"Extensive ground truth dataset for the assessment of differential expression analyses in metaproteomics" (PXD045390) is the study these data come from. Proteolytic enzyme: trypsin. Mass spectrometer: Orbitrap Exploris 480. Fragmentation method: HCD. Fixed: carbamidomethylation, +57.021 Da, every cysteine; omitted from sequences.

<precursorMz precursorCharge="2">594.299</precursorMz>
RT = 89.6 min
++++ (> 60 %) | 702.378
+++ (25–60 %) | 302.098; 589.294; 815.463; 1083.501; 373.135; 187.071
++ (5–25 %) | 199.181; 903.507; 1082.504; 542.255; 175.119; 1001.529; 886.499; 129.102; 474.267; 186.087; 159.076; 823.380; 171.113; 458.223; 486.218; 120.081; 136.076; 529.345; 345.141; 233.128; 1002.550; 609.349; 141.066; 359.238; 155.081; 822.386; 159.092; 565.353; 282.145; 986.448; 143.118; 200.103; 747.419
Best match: ADDALIDDLAR
Assignment confidence: confident
Other possibilities: none
PTMs: none; Elemental formula: C49H82N14O20; Calculated monoisotopic mass: 1186.5830 Da; Share of listed intensity explained: 56%; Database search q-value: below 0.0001
Peak assignments: y1 at 175.119, y3 at 359.238, y4 at 474.267, y5 at 589.294, y6 at 702.378, y7 at 815.463, y8 at 886.499, y9 at 1001.529, b2 at 187.071, b3 at 302.098, b4 at 373.135, b5 at 486.218, a2 at 159.076, a4 at 345.141, a5 at 458.223